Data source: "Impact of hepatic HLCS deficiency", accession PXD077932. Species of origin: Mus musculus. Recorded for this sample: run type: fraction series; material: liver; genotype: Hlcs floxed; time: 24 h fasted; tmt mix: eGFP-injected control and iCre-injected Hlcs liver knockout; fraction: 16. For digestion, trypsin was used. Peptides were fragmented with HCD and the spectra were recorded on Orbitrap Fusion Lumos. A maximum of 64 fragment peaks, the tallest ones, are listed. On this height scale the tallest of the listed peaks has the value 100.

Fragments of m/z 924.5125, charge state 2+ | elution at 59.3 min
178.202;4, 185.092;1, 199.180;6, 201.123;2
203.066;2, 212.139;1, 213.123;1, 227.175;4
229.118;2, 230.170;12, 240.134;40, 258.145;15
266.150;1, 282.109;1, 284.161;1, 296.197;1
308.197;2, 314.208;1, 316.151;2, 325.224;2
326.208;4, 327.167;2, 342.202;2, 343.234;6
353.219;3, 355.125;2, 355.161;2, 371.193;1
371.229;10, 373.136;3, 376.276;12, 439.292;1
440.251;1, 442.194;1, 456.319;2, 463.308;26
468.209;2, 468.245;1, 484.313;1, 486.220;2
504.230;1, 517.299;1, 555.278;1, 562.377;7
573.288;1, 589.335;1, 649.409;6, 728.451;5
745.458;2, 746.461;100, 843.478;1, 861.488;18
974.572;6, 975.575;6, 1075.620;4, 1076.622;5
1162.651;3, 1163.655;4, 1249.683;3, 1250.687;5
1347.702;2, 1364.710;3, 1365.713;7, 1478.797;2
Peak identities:
ion	m/z
internal PS	185.092
internal LL-CO	199.180
internal SL	201.123
internal DS	203.066
internal LL	227.175
internal ID	229.118
intact tag	230.170
b3-H2O+	240.134
b3+	258.145
internal PSV-H2O	266.150
internal PSV	284.161
internal SLL-H2O	296.197
internal SLL	314.208
internal IDS	316.151
internal LID	342.202
a4+	343.234
b4-H2O+	353.219
internal PSVS	371.193
b4+	371.229
y1+	376.276
a5+	456.319
y2+	463.308
b5+	484.313
y3+	562.377
y4+	649.409
y5-H2O+	728.451
y5+	746.461
y6-H2O+	843.478
y6+	861.488
y7+	974.572
y7+ M+1	975.575
y8+	1075.620
y9+	1162.651
y9+ M+1	1163.655
y10+	1249.683
y11+	1364.710
Ranking: {"GSLLIDSSTIDPSVSK[+229.1629]": "secure"}
Modifications: a TMT 6/10/11-plex tag on K16 | Calculated mass: 1847.0091 Da | Precursor mass error: +0.7 ppm | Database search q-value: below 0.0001 | Measured neutral mass: 1847.010 Da | Order not shown by the fragments: G1-L3